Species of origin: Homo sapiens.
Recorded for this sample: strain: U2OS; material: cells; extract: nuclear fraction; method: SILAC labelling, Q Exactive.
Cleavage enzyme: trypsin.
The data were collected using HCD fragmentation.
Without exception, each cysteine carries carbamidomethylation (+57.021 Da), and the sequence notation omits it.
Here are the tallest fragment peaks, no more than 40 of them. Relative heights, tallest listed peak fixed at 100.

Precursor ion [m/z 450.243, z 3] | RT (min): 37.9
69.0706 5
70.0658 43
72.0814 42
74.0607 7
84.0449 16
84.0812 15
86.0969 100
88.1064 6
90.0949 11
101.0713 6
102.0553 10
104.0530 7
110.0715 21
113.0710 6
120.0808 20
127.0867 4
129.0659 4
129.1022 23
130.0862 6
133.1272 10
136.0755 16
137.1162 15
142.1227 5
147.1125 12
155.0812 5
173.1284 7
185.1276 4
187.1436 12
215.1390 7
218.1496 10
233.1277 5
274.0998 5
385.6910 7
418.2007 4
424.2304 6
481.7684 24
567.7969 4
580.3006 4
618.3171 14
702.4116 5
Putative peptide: ITGDPYKVQ(deam)QAK
Probability correct: 50%
Other possibilities: ITGDPYKVQQ(deam)AK (50%)
Taxon: Homo sapiens | Neutral mass: 1347.707 Da
Matched peaks (top candidate):
70.0658 → imm. P
72.0814 → imm. V
74.0607 → y1²⁺
84.0449 → imm. Q-NH3
84.0812 → imm. K-NH3
86.0969 → imm. L/I
101.0713 → imm. Q
129.1022 → y1-H2O
130.0862 → y1-NH3
136.0755 → imm. Y
147.1125 → y1
187.1436 → a2
215.1390 → b2
218.1496 → y2
481.7684 → y8²⁺
567.7969 → y10²⁺
618.3171 → y11²⁺
702.4116 → y6